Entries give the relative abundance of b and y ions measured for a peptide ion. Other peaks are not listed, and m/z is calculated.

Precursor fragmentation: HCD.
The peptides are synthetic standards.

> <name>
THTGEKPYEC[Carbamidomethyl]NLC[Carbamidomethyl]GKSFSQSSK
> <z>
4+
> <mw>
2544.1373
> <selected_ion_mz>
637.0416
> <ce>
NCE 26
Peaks
147.113,2 (y1)
234.145,1 (y2)
239.114,34 (b2)
321.177,2 (y3)
340.162,5 (b3)
478.246,1 (y9++)
522.243,1 (b9++)
526.226,2 (b5)
536.267,3 (y5)
558.261,2 (y10++)
631.282,12 (y16+++)
654.321,3 (b6)
659.280,4 (b11++)
673.980,2 (y17+++)
683.336,2 (y6)
715.822,3 (b12++)
736.002,16 (y19+++)
751.840,5 (y13++)
769.684,100 (y20+++)
770.368,46 (y7)
816.361,4 (y14++)
824.348,2 (b14++)
888.396,2 (b15++)
897.893,3 (y15++)
946.419,13 (y16++)
955.484,2 (y9)
1115.515,1 (y10)

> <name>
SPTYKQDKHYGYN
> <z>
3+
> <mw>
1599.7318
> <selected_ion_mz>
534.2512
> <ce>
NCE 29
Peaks
133.061,100 (y1)
185.092,31 (b2)
286.140,7 (b3)
296.124,11 (y2)
353.146,5 (y3)
391.185,5 (y6++)
449.203,4 (b4)
516.209,8 (y4)
543.272,4 (b9++)
576.775,14 (y9++)
624.804,12 (b10++)
653.315,20 (b11++)
658.307,28 (y10++)
708.831,92 (y11++)
734.846,73 (b12++)
757.357,22 (y12++)
781.363,3 (y6)
820.384,8 (b7)
896.390,4 (y7)
1024.448,4 (y8)
1152.543,3 (y9)

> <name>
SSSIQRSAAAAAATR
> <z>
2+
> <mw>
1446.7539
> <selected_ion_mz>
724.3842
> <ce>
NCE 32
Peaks
175.119,96 (y1)
276.167,32 (y2)
347.204,8 (y3)
418.241,12 (y4)
489.278,14 (y5)
503.246,10 (b5)
515.767,24 (b11++)
551.286,10 (b12++)
560.315,14 (y6)
631.352,38 (y7)
637.352,10 (y13++)
659.347,32 (b6)
702.389,82 (y8)
789.421,100 (y9)
888.453,10 (b9)
959.490,26 (b10)
1030.528,36 (b11)
1073.581,14 (y11)
1101.565,52 (b12)
1172.602,48 (b13)
1273.650,44 (b14)

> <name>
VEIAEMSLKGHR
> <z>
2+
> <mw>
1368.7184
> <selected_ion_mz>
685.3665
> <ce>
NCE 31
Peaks
175.119,22 (y1)
229.118,100 (b2)
312.178,5 (y2)
342.202,30 (b3)
349.209,1 (y6++)
369.199,34 (y3)
413.239,13 (b4)
414.729,6 (y7++)
479.250,11 (y8++)
497.294,24 (y4)
514.769,39 (y9++)
542.282,9 (b5)
571.311,74 (y10++)
610.378,16 (y5)
635.832,25 (y11++)
673.323,3 (b6)
697.410,52 (y6)
760.355,3 (b7)
828.451,54 (y7)
873.439,1 (b8)
957.493,54 (y8)
1028.531,80 (y9)
1058.555,2 (b10)
1141.615,36 (y10)
1195.614,4 (b11)
1270.657,3 (y11)

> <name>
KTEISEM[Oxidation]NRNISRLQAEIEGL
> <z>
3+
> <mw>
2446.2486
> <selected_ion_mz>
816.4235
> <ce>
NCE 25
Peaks
132.102,33 (y1)
189.123,67 (y2)
988.497,50 (y17++)
1009.010,33 (b17++)
1045.039,33 (y18++)
1065.552,33 (b18++)
1109.560,67 (y19++)
1130.073,50 (b19++)
1158.584,33 (b20++)
1160.084,100 (y20++)

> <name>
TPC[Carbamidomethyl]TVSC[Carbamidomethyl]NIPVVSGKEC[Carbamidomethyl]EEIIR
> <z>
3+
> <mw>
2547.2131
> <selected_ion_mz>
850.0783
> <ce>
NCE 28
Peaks
175.119,18 (y1)
199.108,10 (b2)
359.138,6 (b3)
460.186,10 (b4)
530.330,4 (y4)
538.774,4 (y8++)
559.254,12 (b5)
567.285,6 (y9++)
610.801,22 (y10++)
660.335,24 (y11++)
758.395,100 (y13++)
814.937,12 (y14++)
819.403,12 (y6)
871.959,12 (y15++)
920.360,22 (b8)
948.445,22 (y7)
951.974,20 (y16++)
995.490,82 (y17++)
1033.444,27 (b9)
1045.024,24 (y18++)
1076.541,6 (y8)
1095.548,31 (y19++)
1133.562,24 (y9)
1175.564,27 (y20++)
1220.594,51 (y10)
1319.662,24 (y11)
1418.731,8 (y12)
1515.784,82 (y13)